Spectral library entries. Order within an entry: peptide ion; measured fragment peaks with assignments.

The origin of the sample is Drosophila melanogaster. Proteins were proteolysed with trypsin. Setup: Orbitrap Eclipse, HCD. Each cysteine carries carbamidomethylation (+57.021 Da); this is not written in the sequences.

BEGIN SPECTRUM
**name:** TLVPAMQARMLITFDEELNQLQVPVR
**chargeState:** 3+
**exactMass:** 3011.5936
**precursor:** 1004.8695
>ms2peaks
(371.24) 100 "y3"
(1350.70) 96 "y23^2 iso1"
(215.14) 83 "b2"
(187.14) 67 "a2"
(953.55) 49 "y8"
(1350.20) 35 "y23^2"
(470.31) 34 "y4"
(598.37) 33 "y5"
(711.45) 33 "y6"
(1325.73) 26 "b12"
(1012.54) 22
(175.12) 21 "y1"
(1324.72) 16 "y11"
(1687.86) 15 "y14"
(314.21) 15 "b3"
(1341.69) 14 "y23-NH3^2"
(1634.78) 14
(1375.68) 14
(899.45) 13
(1401.23) 12
(1439.75) 12 "y12"
(1400.22) 12
(1586.82) 12 "y13"
(1067.64) 12 "y9 iso1"
(839.51) 12 "y7"
(1066.63) 11 "y9"
(1195.68) 11 "y10"
(688.34) 10
(1113.59) 9
(1633.76) 8
(999.51) 8
(187.15) 8
(339.16) 7
(1212.66) 7 "b11"
(1260.67) 7
(242.15) 7 "QL internal"
(557.30) 7
(243.11) 7 "NQ internal"
(985.54) 7
(753.37) 7
(169.13) 7
(197.13) 7 "b2-H2O"
(1378.66) 6
(356.19) 6 "LNQ internal"
(786.37) 6
(817.39) 6
(1216.14) 6
(548.29) 6
(393.19) 6
(169.10) 6 "PA internal"
(871.46) 6
(183.15) 6
(159.09) 5
(506.78) 5
(735.32) 5
(200.14) 5
(1346.10) 5
(937.52) 5
(225.12) 5
(1052.54) 5
(977.42) 5
(345.31) 5
(607.82) 5
(1200.62) 5
END SPECTRUM
ID confidence: near certain

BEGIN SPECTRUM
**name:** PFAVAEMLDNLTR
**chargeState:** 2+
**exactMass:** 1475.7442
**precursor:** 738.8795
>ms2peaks
(1062.52) 100 "y9"
(316.17) 95 "b3"
(1232.63) 69 "y11"
(217.13) 61 "a2"
(245.13) 54 "b2"
(196.13) 48
(991.49) 48 "y8"
(1161.59) 46 "y10"
(503.29) 32 "y4"
(862.44) 29 "y7"
(387.24) 22 "a4"
(731.40) 22 "y6"
(1379.70) 20 "y12"
(136.08) 19
(415.23) 17 "b4"
(175.12) 15 "y1"
(618.32) 15 "y5"
(219.11) 13 "FA internal"
(133.09) 12
(143.12) 12 "AV-CO internal"
(129.10) 11
(387.21) 7
(486.27) 7 "b5"
(239.16) 7
(185.16) 7
(458.28) 6 "a5"
(276.17) 6 "y2"
(177.11) 6
(1071.41) 6
(615.31) 5 "b6"
(244.17) 5
(211.14) 5
(923.46) 5
(171.11) 5 "AV internal"
(169.13) 5
(619.31) 5
(197.13) 5
(173.09) 5
(157.13) 5
(183.15) 5
(159.09) 5
(201.12) 4
(149.06) 4
(1252.51) 4
(1381.68) 4
(240.13) 4
(441.31) 4
(974.47) 4 "b9"
(186.12) 4
(381.18) 4
(131.07) 4
(252.26) 4
(350.02) 3
(147.11) 3
(169.78) 3
(130.09) 3
(156.94) 3
(181.62) 3
(126.11) 3
(137.36) 3
END SPECTRUM
ID confidence: near certain

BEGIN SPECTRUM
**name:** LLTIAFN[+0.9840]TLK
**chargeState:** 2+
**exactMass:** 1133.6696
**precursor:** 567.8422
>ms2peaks
(199.18) 100 "a2"
(908.51) 92 "y8"
(694.38) 80 "y6"
(133.09) 70
(825.46) 54
(283.14) 50
(120.08) 50 "immonium F"
(187.14) 48 "LT-CO internal"
(136.08) 46
(227.18) 44 "b2"
(807.46) 33 "y7"
(678.39) 29
(129.10) 25 "y1-H2O"
(623.34) 24 "y5"
(310.21) 22 "b3-H2O"
(311.14) 22
(159.09) 21
(361.25) 19 "y3"
(515.33) 19
(177.11) 18
(147.11) 17 "y1"
(215.14) 16 "LT internal"
(476.27) 15 "y4"
(310.16) 15
(328.22) 15 "b3"
(674.36) 14
(181.61) 11
(1021.59) 11 "y9"
(197.13) 10 "LT-H2O internal"
(988.53) 10
(185.12) 9
(502.30) 9 "y9-H2O^2"
(175.12) 9
(155.07) 9
(435.19) 9 "AFN[+0.9840]T internal"
(395.30) 9
(260.20) 9 "y2"
(918.49) 8
(821.43) 8
(111.04) 8
(131.07) 8
(402.25) 8
(130.09) 7 "y1-NH3"
(143.12) 7
(169.13) 7
(130.06) 7
(548.27) 7
(657.37) 6
(525.29) 6
(137.06) 6
(417.18) 6
(481.26) 6
(763.42) 6
(1003.58) 6 "y9-H2O"
(184.07) 6
(908.61) 6
(286.18) 6 "TIA internal"
(239.15) 6
(364.15) 6 "FN[+0.9840]T internal"
(375.20) 6
(890.50) 6 "y8-H2O"
(113.06) 6
(110.07) 5
(649.32) 5
END SPECTRUM
ID confidence: near certain